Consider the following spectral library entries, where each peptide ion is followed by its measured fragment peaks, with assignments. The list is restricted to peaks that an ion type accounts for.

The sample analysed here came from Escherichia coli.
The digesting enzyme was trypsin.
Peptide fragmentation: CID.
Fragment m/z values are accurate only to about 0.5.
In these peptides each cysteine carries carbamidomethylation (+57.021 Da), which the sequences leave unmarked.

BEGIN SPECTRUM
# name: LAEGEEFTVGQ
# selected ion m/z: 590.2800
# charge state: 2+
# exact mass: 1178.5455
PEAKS
204.07 | 25 y(2);
303.12 | 17 y(3);
314.07 | 10 b(3);
404.09 | 49 y(4);
404.96 | 10 y(4) iso1;
500.13 | 33 b(5);
501.08 | 14 b(5) iso1;
551.20 | 59 y(5);
552.15 | 14 y(5) iso1;
581.02 | 96 parent-H2O²⁺;
629.18 | 51 b(6);
630.12 | 11 b(6) iso1;
680.22 | 48 y(6);
758.36 | 10 b(7)-H2O;
776.25 | 72 b(7);
777.27 | 25 b(7) iso1;
809.34 | 10 y(7);
859.33 | 17 b(8)-H2O;
877.23 | 36 b(8);
958.30 | 16 b(9)-H2O;
976.31 | 100 b(9);
1033.39 | 17 b(10);
1034.40 | 10 b(10) iso1
END SPECTRUM
Match probability: 99%

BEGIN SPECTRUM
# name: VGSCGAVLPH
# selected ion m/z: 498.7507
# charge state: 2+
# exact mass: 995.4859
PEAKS
156.06 | 5 y(1);
235.09 | 6 y(2)-H2O;
253.06 | 11 y(2);
366.18 | 23 y(3);
367.11 | 6 y(3) iso1;
386.06 | 6 b(4)-H2O;
411.62 | 15 y(8)-H2O²⁺;
420.66 | 14 y(8)²⁺;
465.27 | 16 y(4);
489.66 | 100 parent-H2O²⁺;
514.13 | 5 b(6)-H2O;
536.27 | 5 y(5);
593.19 | 23 y(6);
613.18 | 9 b(7)-H2O;
631.24 | 21 b(7);
726.33 | 8 b(8)-H2O;
744.24 | 8 b(8)
END SPECTRUM
Match probability: 99%